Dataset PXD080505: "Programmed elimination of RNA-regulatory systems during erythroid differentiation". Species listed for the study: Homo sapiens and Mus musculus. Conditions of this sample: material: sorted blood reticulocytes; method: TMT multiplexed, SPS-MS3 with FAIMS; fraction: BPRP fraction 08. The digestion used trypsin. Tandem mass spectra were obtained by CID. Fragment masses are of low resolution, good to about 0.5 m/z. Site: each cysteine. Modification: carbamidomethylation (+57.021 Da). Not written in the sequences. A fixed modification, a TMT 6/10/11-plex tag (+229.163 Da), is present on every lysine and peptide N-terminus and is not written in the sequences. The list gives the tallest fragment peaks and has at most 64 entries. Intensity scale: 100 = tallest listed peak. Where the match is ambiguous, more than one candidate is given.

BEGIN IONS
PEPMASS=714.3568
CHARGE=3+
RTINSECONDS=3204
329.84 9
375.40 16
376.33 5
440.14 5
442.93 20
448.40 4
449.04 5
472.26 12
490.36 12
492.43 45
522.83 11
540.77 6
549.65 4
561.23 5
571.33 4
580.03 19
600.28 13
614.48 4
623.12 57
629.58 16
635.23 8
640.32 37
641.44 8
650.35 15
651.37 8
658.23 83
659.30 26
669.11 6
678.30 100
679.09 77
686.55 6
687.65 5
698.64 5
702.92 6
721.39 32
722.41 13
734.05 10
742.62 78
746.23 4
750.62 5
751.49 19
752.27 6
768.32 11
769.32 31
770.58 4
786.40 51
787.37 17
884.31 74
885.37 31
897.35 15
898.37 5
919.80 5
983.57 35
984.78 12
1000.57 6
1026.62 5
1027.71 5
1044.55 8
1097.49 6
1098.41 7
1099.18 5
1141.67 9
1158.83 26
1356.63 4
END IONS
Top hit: SLGYAYVNFQ[Ammonia-loss]QPADAER
Match confidence: 70%
Observed mass: 2140.049 Da
Annotation:
y_6++	329.84
y_8-H2O++	440.14
b_6++	442.93
y_4-H2O	472.26
y_4	490.36
b_7++	492.43
y_9++	522.83
y_5	561.23
y_10++	580.03
b_9++	623.12
y_11++	629.58
y_6-H2O	640.32
y_6-H2O M+1	641.44
b_4	650.35
b_4 M+1	651.37
y_6	658.23
y_6 M+1	659.30
b_10++	678.30
b_5	721.39
b_5 M+1	722.41
b_11++	742.62
y_7-H2O	768.32
y_7-NH3	769.32
y_7	786.40
y_7 M+1	787.37
y_8	897.35
y_8 M+1	898.37
b_7	983.57
y_9	1044.55
b_8	1097.49